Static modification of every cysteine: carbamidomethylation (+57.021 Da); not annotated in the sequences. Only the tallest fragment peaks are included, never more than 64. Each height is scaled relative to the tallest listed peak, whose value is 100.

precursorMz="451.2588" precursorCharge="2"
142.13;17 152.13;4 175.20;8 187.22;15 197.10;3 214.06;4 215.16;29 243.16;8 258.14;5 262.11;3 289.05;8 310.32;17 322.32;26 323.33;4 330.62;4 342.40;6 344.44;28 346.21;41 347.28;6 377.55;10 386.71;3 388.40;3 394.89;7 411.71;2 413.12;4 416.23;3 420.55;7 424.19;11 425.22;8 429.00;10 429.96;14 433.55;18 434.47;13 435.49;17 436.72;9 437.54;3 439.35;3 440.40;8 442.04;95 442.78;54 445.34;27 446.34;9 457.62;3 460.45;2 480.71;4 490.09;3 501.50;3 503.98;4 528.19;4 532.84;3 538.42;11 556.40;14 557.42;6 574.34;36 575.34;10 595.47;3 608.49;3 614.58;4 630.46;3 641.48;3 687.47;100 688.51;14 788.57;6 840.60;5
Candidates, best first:
  LTLEVGNR - 99%
Precursor mass error: +0.2 ppm
Matched intensity: 59%
Backbone bonds with an ion: 6 of 7
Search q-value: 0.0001
From protein: DUF4460 domain-containing protein (Tb09.160.1280, Q38FQ8)
Organism: Trypanosoma brucei
Measured neutral mass: 900.503 Da
Residues the ladder does not order: G6-N7
Interpreted peaks:
175.20	y(1) +R
346.21	y(3) +GN
445.34	y(4) +V
574.34	y(5) +E
687.47	y(6) +L
344.44	y(6)++
788.57	y(7) +T
394.89	y(7)++
215.16	b(2) +LT
556.40	b(5) +LEV
197.10	b(2)-H2O
310.32	b(3)-H2O
439.35	b(4)-H2O
538.42	b(5)-H2O
595.47	b(6)-H2O
187.22	a(2)
442.04	precursor-H2O++
446.34	y(4) M+1
557.42	b(5) M+1
575.34	y(5) M+1
688.51	y(6) M+1

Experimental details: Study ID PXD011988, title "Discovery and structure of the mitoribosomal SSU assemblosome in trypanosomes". Sampled organism(s): Trypanosoma brucei brucei TREU927. Peptides were generated by digestion with trypsin. The instrument in this experiment was LTQ Orbitrap Elite. The fragment scans are low resolution (about ±0.5 m/z).